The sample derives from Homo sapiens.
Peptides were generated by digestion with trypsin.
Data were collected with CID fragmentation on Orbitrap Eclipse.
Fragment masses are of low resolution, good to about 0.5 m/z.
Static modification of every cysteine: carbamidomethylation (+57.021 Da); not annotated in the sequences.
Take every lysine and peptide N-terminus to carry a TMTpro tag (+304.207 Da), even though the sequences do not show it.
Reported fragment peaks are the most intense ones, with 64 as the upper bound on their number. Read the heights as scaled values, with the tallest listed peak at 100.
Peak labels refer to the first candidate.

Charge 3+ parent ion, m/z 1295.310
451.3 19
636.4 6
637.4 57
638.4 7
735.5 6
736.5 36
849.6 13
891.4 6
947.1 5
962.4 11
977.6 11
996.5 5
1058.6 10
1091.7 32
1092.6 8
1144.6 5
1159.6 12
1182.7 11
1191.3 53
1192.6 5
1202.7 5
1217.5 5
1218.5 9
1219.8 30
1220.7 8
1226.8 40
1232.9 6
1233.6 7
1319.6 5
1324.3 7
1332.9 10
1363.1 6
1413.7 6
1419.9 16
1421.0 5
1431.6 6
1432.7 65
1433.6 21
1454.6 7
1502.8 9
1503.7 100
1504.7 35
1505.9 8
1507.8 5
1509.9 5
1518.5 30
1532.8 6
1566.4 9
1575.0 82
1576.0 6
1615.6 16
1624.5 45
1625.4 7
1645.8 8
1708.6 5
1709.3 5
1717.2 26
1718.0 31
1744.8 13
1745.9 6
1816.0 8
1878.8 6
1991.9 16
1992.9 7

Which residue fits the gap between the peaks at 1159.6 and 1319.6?
The observed gap, 160.0, agrees with the residue mass of cysteine (C) with carbamidomethylation, 160.0.

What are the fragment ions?
451.3	y1
637.4	y2
638.4	y2 iso1
736.5	y3
849.6	y4
947.1	y13++
977.6	y5
996.5	b14++
1058.6	b6
1091.7	y6
1092.6	y6 iso1
1159.6	b7
1191.3	y17++
1202.7	y7-NH3
1219.8	y7
1220.7	y7 iso1
1226.8	y18++
1319.6	b8
1324.3	b20-H2O++
1332.9	y8
1363.1	y20++
1413.7	y21++
1419.9	y9
1421.0	y9 iso1
1432.7	b9
1433.6	b9 iso1
1503.7	b10
1504.7	b10 iso1
1518.5	b23++
1575.0	b24++
1615.6	b25-H2O++
1624.5	b25++
1717.2	b26++
1878.8	b13
1991.9	b14
1992.9	b14 iso1

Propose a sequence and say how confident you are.
1. YMNCGQTCIAPDYILCEASLQNQIVWK - secure, 99%

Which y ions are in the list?
y1, y2, y3, y4, y5, y6, y7, y8, y9, y13, y17, y18, y20 and y21.

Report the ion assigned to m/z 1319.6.
The peak at m/z 1319.6 comes from b8, that is, the first 8 residues (YMNCGQTC), charge 1+.